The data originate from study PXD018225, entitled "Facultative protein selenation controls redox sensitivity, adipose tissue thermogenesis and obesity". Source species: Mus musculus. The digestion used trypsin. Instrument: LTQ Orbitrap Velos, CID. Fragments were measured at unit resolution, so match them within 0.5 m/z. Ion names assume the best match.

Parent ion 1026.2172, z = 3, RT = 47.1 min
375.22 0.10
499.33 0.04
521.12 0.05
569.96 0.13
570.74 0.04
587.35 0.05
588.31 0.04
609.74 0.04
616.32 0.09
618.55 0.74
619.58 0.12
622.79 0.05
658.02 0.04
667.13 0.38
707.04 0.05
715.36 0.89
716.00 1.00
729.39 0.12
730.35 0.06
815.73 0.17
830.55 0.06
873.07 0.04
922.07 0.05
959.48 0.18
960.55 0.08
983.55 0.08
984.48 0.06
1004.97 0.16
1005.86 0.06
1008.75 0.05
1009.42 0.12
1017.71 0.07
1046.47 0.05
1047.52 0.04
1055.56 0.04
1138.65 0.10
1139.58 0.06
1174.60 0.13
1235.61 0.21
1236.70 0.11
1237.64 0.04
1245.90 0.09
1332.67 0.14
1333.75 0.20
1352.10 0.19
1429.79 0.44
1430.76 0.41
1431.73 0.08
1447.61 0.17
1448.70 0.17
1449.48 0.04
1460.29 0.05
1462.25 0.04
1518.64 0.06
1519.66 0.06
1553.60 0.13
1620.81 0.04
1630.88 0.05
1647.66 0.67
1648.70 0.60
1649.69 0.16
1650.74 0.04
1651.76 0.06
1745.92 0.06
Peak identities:
- y3 +LSR, 375.22
- y5 +PD, 587.35
- y8 +PPK(+229.16), 1138.65
- y8++, 569.96
- y9 +P, 1235.61
- y9++, 618.55
- y11 +PP, 1429.79
- b4, 616.32
- b5 +I, 729.39
- b6 +T, 830.55
- b7 +E, 959.48
- b8 +S, 1046.47
- b12, 1447.61
- b13 +A, 1518.64
- b14 +E, 1647.66
- b20++, 1245.90
- b18-H2O++, 1009.42
- y10++ or b11++, 667.13
- b12-H2O++ or y11++, 715.36
- b9 or y20++, 1174.60
- b11 or y10, 1332.67
- y23++ or b22++, 1352.10
- b5 iso1, 730.35
- b7 iso1, 960.55
- b8 iso1, 1047.52
- y8 iso1, 1139.58
- y9 iso1, 1236.70
- y11 iso1, 1430.76
- b12 iso1, 1448.70
- b13 iso1, 1519.66
- b14 iso1, 1648.70
Interpretation: (+229.16)-GSLEITESQSADAEPPPPPK(+229.16)PDLSR
Reliability: confident, 99%
Close rivals: n/a
Modifications: a TMT 6/10/11-plex tag on the N-terminus and a TMT 6/10/11-plex tag on K20
Molecular formula: C128[13C]8H220N32[15N]2O46
Mass error: +5.4 ppm
Intensity explained: 67%
Cleavages seen: 12 of 24
Protein's organism: Mus musculus